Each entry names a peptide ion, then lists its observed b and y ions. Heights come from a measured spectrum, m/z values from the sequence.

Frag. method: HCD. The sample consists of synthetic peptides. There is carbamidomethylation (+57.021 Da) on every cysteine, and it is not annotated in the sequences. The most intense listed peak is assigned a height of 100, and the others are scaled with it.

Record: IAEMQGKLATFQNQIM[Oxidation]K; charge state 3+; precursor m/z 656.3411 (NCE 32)
147.113	22	y1
185.128	100	b2
294.148	40	y2
314.171	47	b3
407.232	18	y3
445.212	14	b4
462.734	7	y7^2+
535.291	14	y4
573.270	7	b5
630.292	3	b6
649.334	40	y5
697.877	21	y12^2+
758.387	25	b7
761.906	11	y13^2+
777.392	31	y6
827.426	29	y14^2+
871.471	7	b8
891.948	50	y15^2+
924.461	27	y7
927.466	69	y16^2+
942.508	11	b9
1025.508	32	y8
1043.555	8	b10
1096.546	26	y9
1209.630	21	y10
1394.746	7	y12

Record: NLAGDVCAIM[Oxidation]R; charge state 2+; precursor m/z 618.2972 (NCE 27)
175.119	5	y1
228.134	73	b2
299.171	30	b3
322.154	7	y2
333.657	1	y5^2+
356.193	2	b4
383.191	2	y6^2+
435.238	5	y3
440.704	1	y7^2+
471.220	4	b5
504.734	9	y9^2+
506.276	9	y4
561.276	5	y10^2+
570.288	4	b6
666.306	33	y5
730.319	1	b7
765.375	18	y6
801.356	1	b8
880.402	12	y7
914.440	1	b9
937.423	71	y8
1008.460	100	y9
1121.544	2	y10

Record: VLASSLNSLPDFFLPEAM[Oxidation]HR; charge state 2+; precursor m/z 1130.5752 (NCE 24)
175.119	7	y1
213.160	2	b2
371.229	2	b4
459.213	3	y3
530.250	6	y4
571.345	3	b6
659.293	2	y5
685.388	7	b7
688.327	2	y11^2+
756.346	50	y6
772.420	7	b8
845.406	3	y14^2+
869.430	15	y7
885.504	22	b9
901.948	3	y15^2+
945.464	4	y16^2+
988.980	7	y17^2+
1016.498	8	y8
1024.499	10	y18^2+
1097.584	5	b11
1163.567	15	y9
1244.652	3	b12
1278.594	2	y10
1375.646	100	y11
1391.721	5	b13
1488.730	9	y12
1504.805	8	b14
1575.762	10	y13
1689.805	7	y14
1802.889	2	y15

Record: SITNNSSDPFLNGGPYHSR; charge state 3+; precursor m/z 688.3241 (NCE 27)
175.119	34	y1
201.123	91	b2
262.151	15	y2
444.210	18	y8^2+
574.286	22	y10^2+
617.289	21	b6
622.812	94	y11^2+
659.326	26	y5
680.326	60	y12^2+
723.842	41	y13^2+
767.358	36	y14^2+
773.369	17	y7
824.379	58	y15^2+
881.401	54	y16^2+
887.412	69	y8
931.924	100	y17^2+
1000.496	28	y9
1244.617	30	y11

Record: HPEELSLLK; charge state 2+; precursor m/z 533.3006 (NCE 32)
147.113	63	y1
235.119	53	b2
260.197	33	y2
347.164	3	b6^2+
364.162	2	b3
373.281	7	y3
460.313	10	y4
464.771	100	y8^2+
493.204	4	b4
573.397	10	y5
606.288	7	b5
693.320	21	b6
702.440	19	y6
806.404	32	b7
831.482	32	y7
919.488	17	b8
928.535	100	y8

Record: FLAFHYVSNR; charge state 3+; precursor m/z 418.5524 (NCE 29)
175.119	7	y1
261.160	7	b2
289.162	1	y2
308.666	1	b5^2+
332.197	1	b3
376.194	17	y3
388.196	91	y6^2+
461.730	19	y7^2+
475.262	43	y4
497.249	29	y8^2+
553.791	19	y9^2+
638.326	100	y5
775.385	29	y6
922.453	6	y7
993.490	1	y8

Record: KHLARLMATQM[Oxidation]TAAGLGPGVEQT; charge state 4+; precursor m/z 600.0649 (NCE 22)
120.066	22	y1
248.124	9	y2
433.234	8	b11^3+
466.916	15	b12^3+
490.595	19	b13^3+
514.274	22	b14^3+
533.282	25	b15^3+
570.976	16	b16^3+
575.829	11	b10^2+
589.983	27	b17^3+
641.341	12	b19^3+
649.347	9	b11^2+
674.364	12	b20^3+
687.331	37	y7
699.871	20	b12^2+
717.378	9	b21^3+
735.389	38	b13^2+
760.065	15	b22^3+
770.908	20	b14^2+
799.419	100	b15^2+
800.415	32	y8
855.961	27	b16^2+
857.436	9	y9
884.471	34	b17^2+
928.473	13	y10
961.509	26	b19^2+